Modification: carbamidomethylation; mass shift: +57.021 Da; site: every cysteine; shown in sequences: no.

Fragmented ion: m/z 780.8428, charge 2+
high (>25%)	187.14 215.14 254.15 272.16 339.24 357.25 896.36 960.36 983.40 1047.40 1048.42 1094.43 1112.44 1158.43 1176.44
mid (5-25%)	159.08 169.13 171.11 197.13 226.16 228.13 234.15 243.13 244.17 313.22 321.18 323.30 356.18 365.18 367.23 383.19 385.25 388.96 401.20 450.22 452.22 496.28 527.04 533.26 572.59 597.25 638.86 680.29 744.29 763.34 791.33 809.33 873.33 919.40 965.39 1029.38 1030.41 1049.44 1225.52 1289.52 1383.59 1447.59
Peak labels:
m/z 159.08: internal GT
m/z 171.11: b2
m/z 187.14: internal TI-CO
m/z 197.13: internal TI-H2O
m/z 215.14: internal TI
m/z 234.15: y2
m/z 243.13: internal IE
m/z 244.17: a3
m/z 254.15: b3-H2O
m/z 272.16: b3
m/z 321.18: y3
m/z 357.25: a4
m/z 367.23: b4-H2O
m/z 385.25: b4
m/z 401.20: internal GTIE
m/z 450.22: y4
m/z 496.28: b5-H2O
m/z 533.26: y5-CH4SO
m/z 597.25: y5
m/z 680.29: y6-CH4SO
m/z 744.29: y6
m/z 809.33: y7-CH4SO
m/z 873.33: y7
m/z 896.36: y8-CH4SO
m/z 960.36: y8
m/z 983.40: y9-CH4SO
m/z 1029.38: y9-H2O
m/z 1047.40: y9
m/z 1112.44: y10-CH4SO
m/z 1158.43: y10-H2O
m/z 1176.44: y10
m/z 1225.52: y11-CH4SO
m/z 1289.52: y11
m/z 1383.59: y13-CH4SO
m/z 1447.59: y13
Call: LGTIESSEM(ox)M(ox)ESSK
Assignment confidence: 0.99
Modifications: oxidation on M9 and oxidation on M10
Molecular formula: C61H105N15O28S2
Backbone bonds with an ion: 12 of 13
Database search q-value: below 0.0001
Source protein: Ras family protein (EHI_152210, C4LSQ9)
Taxon: Entamoeba histolytica
Neutral mass: 1559.671 Da
Stretches of unproven order: S13-K14

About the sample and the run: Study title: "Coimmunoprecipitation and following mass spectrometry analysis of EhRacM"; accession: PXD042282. Organism(s): Entamoeba histolytica HM-1:IMSS. Sample details: strain: HM-1:IMSS; material: trophozoites; genotype: HA-EhRacM overexpression; treatment: DSP crosslinking; medium: BIS medium; extract: anti-HA co-immunoprecipitation eluate. Cleavage enzyme: trypsin. Data were collected on Orbitrap Fusion Lumos.